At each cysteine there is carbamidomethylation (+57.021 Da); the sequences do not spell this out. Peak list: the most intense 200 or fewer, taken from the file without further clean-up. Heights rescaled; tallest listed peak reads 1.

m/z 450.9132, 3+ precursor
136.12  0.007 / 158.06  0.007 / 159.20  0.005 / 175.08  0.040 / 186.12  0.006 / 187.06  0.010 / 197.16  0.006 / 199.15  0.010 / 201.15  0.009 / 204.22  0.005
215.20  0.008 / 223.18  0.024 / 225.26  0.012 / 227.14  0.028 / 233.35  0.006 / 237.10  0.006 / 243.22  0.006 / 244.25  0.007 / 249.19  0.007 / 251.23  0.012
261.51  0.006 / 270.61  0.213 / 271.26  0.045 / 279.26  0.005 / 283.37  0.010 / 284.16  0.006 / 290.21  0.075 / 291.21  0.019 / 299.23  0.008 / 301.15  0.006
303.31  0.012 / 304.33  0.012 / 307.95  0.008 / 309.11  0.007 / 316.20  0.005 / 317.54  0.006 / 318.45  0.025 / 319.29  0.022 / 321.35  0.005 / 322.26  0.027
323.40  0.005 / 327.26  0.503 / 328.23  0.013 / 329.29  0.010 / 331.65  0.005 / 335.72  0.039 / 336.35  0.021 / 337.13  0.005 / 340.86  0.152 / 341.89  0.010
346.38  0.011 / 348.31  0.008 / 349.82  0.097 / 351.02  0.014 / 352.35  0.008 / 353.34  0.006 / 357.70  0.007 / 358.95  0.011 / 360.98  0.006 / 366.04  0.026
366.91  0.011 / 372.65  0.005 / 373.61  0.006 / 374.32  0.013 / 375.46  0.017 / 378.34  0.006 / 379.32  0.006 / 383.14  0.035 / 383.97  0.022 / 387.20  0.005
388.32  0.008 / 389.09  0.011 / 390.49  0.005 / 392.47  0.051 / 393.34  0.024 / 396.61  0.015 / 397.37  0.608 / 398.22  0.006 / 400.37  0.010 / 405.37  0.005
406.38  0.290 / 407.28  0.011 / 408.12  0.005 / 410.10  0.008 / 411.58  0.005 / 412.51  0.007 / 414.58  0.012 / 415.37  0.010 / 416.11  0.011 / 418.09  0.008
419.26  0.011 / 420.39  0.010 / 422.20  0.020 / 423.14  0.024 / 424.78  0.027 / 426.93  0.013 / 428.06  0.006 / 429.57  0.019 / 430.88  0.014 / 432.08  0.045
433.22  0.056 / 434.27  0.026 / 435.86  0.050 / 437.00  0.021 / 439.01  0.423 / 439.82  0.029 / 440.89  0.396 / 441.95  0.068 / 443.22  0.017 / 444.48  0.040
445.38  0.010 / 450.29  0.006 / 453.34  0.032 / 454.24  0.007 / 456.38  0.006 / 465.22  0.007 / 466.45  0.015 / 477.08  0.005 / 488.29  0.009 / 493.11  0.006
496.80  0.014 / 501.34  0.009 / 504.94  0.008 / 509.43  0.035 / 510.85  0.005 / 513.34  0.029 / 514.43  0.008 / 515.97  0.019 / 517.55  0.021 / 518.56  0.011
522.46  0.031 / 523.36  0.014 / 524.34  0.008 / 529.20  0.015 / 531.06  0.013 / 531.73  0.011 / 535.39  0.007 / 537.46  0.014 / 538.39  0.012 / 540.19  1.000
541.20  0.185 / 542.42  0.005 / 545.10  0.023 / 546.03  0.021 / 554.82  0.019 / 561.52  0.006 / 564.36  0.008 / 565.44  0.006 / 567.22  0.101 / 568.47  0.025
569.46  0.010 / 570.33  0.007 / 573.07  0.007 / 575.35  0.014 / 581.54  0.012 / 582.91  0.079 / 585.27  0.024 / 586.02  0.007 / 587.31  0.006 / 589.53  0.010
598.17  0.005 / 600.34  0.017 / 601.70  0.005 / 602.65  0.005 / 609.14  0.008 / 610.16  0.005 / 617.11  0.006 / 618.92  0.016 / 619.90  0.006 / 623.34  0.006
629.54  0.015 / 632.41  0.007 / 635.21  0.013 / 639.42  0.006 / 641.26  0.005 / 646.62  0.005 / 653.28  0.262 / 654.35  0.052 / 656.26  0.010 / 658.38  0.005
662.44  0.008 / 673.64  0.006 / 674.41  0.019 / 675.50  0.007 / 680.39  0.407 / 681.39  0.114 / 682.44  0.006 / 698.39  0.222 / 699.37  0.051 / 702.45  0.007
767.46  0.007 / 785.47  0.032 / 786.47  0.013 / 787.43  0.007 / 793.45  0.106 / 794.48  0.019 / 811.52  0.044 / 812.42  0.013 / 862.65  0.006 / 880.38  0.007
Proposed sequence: EIKDVLISYDR (confident, 99%)
Modifications: none
Formula: C60H99N15O20
Calculated mass: 1349.7191 Da
Measured neutral mass: 1349.718 Da
Residues the ladder does not order: E1-D4
Assignments:
540.19 y4
397.37 b7-H2O++
327.26 y5++
680.39 b6-H2O
440.89 b8-H2O++
406.38 b7++
653.28 y5
698.39 b6
270.61 y4++
541.20 y4 13C
340.86 b6-H2O++
681.39 b6-H2O 13C
793.45 b7-H2O
567.22 b5-H2O
349.82 b6++
290.21 y2
433.22 y7++
654.35 y5 13C
699.37 b6 13C
811.52 b7
175.08 y1
453.34 y3
585.27 b5
794.48 b7-H2O 13C
812.42 b7 13C
454.24 y3 13C

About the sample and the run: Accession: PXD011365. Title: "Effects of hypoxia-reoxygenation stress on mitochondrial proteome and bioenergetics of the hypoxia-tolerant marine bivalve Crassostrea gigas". Organism(s): Magallana gigas. Conditions of this sample: material: gill mitochondria; extract: phosphoprotein-enriched mitochondrial proteins. Proteolysis was carried out with trypsin. MS2 resolution: low (0.5 m/z tolerance).